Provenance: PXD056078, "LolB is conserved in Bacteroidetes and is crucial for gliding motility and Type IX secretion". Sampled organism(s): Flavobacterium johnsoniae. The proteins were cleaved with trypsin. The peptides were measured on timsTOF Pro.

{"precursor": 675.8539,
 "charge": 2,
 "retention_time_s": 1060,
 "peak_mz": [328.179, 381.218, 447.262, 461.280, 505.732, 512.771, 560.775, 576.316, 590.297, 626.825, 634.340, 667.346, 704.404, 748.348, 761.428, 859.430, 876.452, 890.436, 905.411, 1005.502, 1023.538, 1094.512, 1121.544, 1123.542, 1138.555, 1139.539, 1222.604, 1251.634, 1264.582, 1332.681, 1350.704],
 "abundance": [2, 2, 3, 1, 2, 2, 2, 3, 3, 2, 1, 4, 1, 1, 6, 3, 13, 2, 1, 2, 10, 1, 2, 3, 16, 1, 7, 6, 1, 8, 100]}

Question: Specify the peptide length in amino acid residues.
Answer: Length: 12 residues.

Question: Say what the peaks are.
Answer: y7²⁺ at 381.22, y4 at 461.28, y10-H2O²⁺ at 560.78, y5 at 576.32, p-NH3²⁺ at 667.35, y6 at 704.40, y7 at 761.43, y8-NH3 at 859.43, y8 at 876.45, b8 at 890.44, y9-H2O at 1005.50, y9 at 1023.54, y10-NH3 at 1121.54, y10 at 1138.56, y11 at 1251.63, p at 1350.70

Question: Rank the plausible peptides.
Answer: VLDFN[Deamidated]GKDTGRK
Reliability: 99%

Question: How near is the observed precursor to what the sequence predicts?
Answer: m/z (calc) = 675.8542; error = -0.5 ppm.

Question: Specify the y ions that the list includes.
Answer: y4, y5, y6, y7, y8, y9, y10 and y11.

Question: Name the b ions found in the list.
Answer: b8.